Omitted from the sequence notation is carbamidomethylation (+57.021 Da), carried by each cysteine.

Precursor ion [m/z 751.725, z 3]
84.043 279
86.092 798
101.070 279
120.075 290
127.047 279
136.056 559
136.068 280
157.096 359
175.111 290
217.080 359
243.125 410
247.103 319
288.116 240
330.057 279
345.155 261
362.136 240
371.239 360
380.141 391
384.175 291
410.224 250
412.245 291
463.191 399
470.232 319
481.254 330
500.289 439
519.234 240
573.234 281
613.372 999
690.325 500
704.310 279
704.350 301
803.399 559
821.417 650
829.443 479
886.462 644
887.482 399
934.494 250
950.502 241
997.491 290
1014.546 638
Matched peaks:
157.096 → b2+
821.417 → b8+
934.494 → b9+
371.239 → y3-CH4SO+
829.443 → y7-CH4SO+
886.462 → y8-CH4SO+
803.399 → b8-H2O+
84.043 → imm(E-H2O)
101.070 → imm(Q)
Best hit: VGATDYTILAAVQGSELELM(ox)R (60%)
Measured neutral mass: 2252.153 Da

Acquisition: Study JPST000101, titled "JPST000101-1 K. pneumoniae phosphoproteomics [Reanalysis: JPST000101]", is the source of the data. Source species: Klebsiella pneumoniae. Sample conditions: extract: phosphopeptide enrichment. Proteolytic enzyme: trypsin. Instrument: TripleTOF 5600.